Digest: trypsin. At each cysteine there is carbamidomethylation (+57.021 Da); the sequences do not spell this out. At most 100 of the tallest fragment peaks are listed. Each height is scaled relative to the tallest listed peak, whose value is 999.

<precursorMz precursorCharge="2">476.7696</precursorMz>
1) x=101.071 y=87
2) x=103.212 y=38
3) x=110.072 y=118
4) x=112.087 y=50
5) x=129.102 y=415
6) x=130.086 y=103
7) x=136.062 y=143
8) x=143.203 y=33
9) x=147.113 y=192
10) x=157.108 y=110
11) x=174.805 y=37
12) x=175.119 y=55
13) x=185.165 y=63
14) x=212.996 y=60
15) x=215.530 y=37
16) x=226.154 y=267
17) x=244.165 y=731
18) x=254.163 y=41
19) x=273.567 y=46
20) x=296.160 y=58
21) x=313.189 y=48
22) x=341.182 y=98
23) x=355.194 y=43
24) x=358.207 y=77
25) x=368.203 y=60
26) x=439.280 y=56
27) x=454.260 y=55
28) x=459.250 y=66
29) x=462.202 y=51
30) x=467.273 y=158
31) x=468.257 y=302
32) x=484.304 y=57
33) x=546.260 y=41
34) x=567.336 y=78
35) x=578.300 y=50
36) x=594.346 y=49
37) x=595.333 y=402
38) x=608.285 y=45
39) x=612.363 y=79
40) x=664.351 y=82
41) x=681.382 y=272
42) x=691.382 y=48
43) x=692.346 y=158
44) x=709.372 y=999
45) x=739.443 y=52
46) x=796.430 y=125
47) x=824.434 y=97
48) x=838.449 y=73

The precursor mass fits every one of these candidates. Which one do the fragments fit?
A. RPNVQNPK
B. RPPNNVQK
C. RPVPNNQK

RPNVQNPK, candidate A. Matched b and y ions by option: 10 for A, 3 for B and 3 for C.

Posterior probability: 99%
Annotated peaks: 101.07: imm(Q) | 112.09: imm(R-NH3) | 129.10: y1-H2O | 130.09: y1-NH3 | 147.11: y1 | 226.15: y2-H2O | 244.17: y2 | 254.16: b2 | 341.18: y3-NH3 | 355.19: b6++ | 358.21: y3 | 368.20: b3 | 439.28: a4 | 467.27: b4 | 468.26: prec-NH3++ | 567.34: a5 | 578.30: b5-NH3 | 595.33: b5 | 681.38: a6 | 692.35: b6-NH3 | 709.37: b6 | 796.43: y7